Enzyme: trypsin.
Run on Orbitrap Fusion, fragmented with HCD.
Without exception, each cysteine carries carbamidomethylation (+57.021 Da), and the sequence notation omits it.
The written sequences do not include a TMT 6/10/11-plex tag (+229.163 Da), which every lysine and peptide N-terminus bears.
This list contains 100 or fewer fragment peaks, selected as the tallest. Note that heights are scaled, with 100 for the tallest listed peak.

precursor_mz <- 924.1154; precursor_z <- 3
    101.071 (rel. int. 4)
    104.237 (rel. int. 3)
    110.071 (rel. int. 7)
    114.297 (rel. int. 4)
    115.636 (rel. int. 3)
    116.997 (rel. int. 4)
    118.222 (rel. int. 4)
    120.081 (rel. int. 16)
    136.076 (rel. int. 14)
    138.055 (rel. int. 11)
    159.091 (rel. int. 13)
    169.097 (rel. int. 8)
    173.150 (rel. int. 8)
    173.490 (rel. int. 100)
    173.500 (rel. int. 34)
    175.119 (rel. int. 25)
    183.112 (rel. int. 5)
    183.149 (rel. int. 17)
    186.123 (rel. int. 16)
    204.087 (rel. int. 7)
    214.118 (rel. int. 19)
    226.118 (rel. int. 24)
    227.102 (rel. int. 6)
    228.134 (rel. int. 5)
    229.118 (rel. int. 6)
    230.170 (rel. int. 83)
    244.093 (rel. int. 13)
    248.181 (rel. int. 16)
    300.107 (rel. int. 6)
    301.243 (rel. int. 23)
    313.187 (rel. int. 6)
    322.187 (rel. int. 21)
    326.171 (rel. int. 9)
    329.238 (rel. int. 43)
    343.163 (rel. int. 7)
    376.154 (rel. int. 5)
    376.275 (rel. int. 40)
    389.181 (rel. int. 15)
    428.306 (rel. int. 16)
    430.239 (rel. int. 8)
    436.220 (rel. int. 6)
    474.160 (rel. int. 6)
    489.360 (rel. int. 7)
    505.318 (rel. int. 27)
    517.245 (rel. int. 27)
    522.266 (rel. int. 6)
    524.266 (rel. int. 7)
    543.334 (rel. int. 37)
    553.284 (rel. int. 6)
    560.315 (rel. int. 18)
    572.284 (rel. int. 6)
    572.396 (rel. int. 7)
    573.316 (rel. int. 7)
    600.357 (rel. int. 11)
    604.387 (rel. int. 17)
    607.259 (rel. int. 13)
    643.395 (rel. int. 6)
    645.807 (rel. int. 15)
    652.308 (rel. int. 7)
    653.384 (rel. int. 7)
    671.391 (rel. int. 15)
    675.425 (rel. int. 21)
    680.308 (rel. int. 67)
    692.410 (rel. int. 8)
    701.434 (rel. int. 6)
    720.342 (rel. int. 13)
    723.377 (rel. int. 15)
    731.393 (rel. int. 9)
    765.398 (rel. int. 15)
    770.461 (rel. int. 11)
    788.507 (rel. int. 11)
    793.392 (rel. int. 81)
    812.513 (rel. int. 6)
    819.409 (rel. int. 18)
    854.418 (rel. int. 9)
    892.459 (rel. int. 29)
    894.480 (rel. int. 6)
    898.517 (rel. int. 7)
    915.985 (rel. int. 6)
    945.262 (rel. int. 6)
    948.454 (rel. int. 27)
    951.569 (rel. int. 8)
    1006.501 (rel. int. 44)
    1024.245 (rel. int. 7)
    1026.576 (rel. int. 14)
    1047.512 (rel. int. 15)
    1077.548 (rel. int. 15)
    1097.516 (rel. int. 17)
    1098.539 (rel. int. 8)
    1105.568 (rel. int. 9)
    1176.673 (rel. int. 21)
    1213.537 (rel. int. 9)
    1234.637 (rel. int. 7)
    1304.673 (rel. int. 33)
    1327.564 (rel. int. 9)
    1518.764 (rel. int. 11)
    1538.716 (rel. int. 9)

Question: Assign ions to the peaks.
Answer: y1 +R (175.119), y5 (560.315), y6 +Y (723.377), y7 +M (854.418), y9 +GW (1097.516), y11 +DD (1327.564), b3 +DGD (517.245), b4 +Y (680.308), b5 +I (793.392), b6 +V (892.459), b7 +N (1006.501), b8 +V (1105.568), a5 (765.398), internal-VNV (313.187), internal-PID (326.171), internal-DDGW (474.160), imm. Q (101.071), imm. Y (136.076), imm. W (159.091), intact tag (230.170)

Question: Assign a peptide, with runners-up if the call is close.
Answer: DGDYIVNVQPIDDGWMYGTVQR (99%)

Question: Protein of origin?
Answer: Nebulette (NEBL, A0A8D1UAW1), residues 976 to 997; it is shared, with other genes numbering 8.